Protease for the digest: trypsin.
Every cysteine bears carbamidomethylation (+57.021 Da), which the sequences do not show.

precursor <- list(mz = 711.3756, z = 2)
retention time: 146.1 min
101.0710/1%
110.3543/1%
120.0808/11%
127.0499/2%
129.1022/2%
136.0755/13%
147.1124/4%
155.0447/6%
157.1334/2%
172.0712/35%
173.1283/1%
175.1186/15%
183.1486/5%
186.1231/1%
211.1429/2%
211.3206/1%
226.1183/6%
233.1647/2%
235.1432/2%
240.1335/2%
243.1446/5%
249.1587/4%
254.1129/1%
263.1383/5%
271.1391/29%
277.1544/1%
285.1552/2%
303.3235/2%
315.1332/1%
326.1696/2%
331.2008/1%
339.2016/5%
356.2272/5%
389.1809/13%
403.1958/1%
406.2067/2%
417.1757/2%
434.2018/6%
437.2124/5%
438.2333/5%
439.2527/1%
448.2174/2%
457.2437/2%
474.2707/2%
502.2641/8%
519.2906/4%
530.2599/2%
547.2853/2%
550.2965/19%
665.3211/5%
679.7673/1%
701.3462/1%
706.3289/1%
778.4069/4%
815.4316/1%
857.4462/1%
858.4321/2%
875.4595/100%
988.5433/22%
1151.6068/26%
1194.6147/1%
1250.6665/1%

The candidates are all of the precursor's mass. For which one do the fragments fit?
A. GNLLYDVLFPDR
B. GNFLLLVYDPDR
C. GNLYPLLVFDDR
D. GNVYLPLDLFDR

Chosen: D (GNVYLPLDLFDR). Ion matches (b and y): 4 for A, 3 for B, 5 for C and 14 for D.

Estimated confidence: confident, 99%
Explained peaks: 120.0808 = Imm-F | 136.0755 = Imm-Y | 155.0447 = b2-NH3 | 172.0712 = b2 | 175.1186 = y1 | 183.1486 = internal LP-CO | 211.1429 = internal LP | 235.1432 = internal VY-CO | 243.1446 = a3 | 249.1587 = internal YL-CO | 254.1129 = b3-NH3 | 263.1383 = internal VY | 271.1391 = b3 | 277.1544 = internal YL | 326.1696 = internal PLD | 406.2067 = a4 | 417.1757 = b4-NH3 | 434.2018 = b4 | 437.2124 = y3 | 438.2333 = y7²⁺ | 439.2527 = internal LPLD | 519.2906 = a5 | 530.2599 = b5-NH3 | 547.2853 = b5 | 550.2965 = y4 | 665.3211 = y5 | 701.3462 = internal PLDLFD | 778.4069 = y6 | 857.4462 = y7-H2O | 858.4321 = y7-NH3 | 875.4595 = y7 | 988.5433 = y8 | 1151.6068 = y9 | 1250.6665 = y10